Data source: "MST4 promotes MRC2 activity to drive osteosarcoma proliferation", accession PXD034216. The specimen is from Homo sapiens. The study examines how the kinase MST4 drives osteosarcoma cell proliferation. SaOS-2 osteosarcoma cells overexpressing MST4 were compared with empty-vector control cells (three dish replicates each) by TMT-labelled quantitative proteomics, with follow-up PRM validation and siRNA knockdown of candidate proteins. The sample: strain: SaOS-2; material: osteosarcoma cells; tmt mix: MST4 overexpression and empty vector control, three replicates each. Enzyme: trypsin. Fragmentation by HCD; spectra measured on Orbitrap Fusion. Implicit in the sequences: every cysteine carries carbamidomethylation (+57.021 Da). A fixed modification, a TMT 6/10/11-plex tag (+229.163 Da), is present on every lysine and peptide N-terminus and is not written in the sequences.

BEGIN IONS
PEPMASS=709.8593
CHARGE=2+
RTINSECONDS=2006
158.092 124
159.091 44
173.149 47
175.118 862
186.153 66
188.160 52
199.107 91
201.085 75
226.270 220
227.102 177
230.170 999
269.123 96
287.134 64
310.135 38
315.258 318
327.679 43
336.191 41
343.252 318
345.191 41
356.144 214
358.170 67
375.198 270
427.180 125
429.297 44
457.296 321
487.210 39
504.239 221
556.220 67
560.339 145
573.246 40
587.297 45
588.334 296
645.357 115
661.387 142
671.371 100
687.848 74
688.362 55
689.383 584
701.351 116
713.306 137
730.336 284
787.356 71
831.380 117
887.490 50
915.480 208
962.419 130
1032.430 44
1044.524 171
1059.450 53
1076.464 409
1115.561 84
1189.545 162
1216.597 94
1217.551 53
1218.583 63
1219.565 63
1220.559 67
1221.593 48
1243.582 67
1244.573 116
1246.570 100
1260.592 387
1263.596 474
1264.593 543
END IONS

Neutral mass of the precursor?
1417.704 Da, from (m/z − 1.00728) × 2.

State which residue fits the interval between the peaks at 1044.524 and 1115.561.
The residue matching the gap of 71.037 is alanine (A), residue mass 71.037.

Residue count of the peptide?
Number of residues: 10.

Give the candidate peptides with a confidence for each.
1. LNMTPEEAER | 0.99

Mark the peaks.
175.118 [y1+] | 375.198 [y3+] | 504.239 [y4+] | 730.336 [y6+] | 831.380 [y7+] | 962.419 [y8+] | 1076.464 [y9+] | 343.252 [b1+] | 457.296 [b2+] | 588.334 [b3+] | 689.383 [b4+] | 915.480 [b6+] | 1044.524 [b7+] | 1115.561 [b8+] | 158.092 [y1-NH3+] | 287.134 [y2-NH3+] | 358.170 [y3-NH3+] | 487.210 [y4-NH3+] | 713.306 [y6-NH3+] | 671.371 [b4-H2O+] | 315.258 [a1+] | 429.297 [a2+] | 560.339 [a3+] | 661.387 [a4+] | 701.351 [prec-NH3++] | 199.107 [int(TP)] | 201.085 [int(EA)] | 227.102 [int(PE)] | 356.144 [int(PEE)] | 427.180 [int(PEEA)] | 556.220 [int(PEEAE)] | 230.170 [cleaved tag]